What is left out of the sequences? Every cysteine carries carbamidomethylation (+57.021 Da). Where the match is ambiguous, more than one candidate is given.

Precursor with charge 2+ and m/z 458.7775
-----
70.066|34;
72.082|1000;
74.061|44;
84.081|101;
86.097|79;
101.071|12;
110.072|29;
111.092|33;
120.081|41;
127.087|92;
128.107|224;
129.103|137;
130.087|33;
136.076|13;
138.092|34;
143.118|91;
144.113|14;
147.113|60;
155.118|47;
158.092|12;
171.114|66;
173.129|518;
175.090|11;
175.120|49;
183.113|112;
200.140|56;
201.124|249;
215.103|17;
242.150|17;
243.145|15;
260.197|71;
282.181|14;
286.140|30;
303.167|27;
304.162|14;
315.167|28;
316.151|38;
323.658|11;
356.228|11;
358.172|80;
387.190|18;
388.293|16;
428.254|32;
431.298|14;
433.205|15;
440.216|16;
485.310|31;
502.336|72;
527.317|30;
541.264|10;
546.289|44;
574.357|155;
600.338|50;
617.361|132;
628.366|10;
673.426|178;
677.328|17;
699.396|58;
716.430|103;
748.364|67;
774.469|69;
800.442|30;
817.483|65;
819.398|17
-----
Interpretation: VTVDAK(carb)IK 0.90
PTMs: carbamylation on K6 | Monoisotopic mass: 915.5389 Da | Matched intensity: 64% | Bond coverage: 7 of 7 | Protein match: Myosin motor domain-containing protein (DPMN_026642, A0A9D4RDQ0) | Location: 867-874 | Order not shown by the fragments: none
Peak labels: 72.082 Imm-V, 173.129 a2, 201.124 b2, 129.103 y1-H2O, 617.361 y5, 183.113 b2-H2O, 716.430 y6, 84.081 Imm-K-NH3, 358.172 internal-DAK(carb), 86.097 Imm-L/I, 502.336 y4, 260.197 y2, 817.483 y7, 147.113 y1, 600.338 y5-NH3, 74.061 Imm-T, 316.151 internal-TVD, 130.087 y1-NH3, 485.310 y4-NH3, 286.140 internal-VDA, 387.190 internal-TVDA, 215.103 internal-VD, 243.145 internal-AK(carb), 282.181 b3-H2O, 431.298 y3, 356.228 internal-AK(carb)I

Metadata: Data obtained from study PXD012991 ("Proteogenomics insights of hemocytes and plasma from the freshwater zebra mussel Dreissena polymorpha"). Sample species: Dreissena polymorpha. Proteolysis was carried out with trypsin. Acquisition instrument: Q Exactive.